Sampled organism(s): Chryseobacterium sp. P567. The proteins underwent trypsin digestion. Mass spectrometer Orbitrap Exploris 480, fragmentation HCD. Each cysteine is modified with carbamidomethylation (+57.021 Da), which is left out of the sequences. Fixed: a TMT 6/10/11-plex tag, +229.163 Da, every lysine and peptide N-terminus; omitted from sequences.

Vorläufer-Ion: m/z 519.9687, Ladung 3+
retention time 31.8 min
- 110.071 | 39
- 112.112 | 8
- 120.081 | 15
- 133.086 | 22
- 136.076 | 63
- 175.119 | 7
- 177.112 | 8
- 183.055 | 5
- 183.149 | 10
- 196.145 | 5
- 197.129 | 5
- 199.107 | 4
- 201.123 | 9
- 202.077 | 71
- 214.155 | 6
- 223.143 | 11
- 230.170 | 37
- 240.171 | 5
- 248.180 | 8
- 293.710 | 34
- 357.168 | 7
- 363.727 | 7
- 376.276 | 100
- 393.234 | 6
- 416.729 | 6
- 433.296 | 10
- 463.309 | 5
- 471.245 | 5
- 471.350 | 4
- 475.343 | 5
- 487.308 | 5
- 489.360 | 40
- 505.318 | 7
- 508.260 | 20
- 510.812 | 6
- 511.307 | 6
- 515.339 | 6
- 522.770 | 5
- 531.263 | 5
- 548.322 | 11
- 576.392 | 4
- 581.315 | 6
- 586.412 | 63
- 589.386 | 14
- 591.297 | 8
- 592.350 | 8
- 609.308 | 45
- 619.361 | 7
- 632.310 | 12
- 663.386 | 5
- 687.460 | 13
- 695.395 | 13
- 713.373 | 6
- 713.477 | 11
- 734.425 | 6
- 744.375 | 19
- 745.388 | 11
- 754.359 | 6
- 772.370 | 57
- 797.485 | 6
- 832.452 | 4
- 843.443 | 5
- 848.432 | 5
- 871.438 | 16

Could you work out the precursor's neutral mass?
Using (m/z − 1.00728) × 3, the mass is 1556.884 Da.

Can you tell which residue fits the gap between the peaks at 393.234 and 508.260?
gap=115.026; residue=aspartate (D); residue mass=115.027

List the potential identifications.
YDTYVTPLK
Assignment confidence: almost certain, 99%

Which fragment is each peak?
136.076 (immonium Y); 199.107 (internal TP); 201.123 (internal VT); 230.170 (intact tag); 293.710 (y(3)^2+); 376.276 (y(1)); 393.234 (b(1)); 471.350 (y(2)-H2O); 489.360 (y(2)); 508.260 (b(2)); 581.315 (a(3)); 586.412 (y(3)); 591.297 (b(3)-H2O); 609.308 (b(3)); 687.460 (y(4)); 744.375 (a(4)); 754.359 (b(4)-H2O); 772.370 (b(4)); 843.443 (a(5)); 871.438 (b(5))

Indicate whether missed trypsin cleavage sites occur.
No missed cleavages.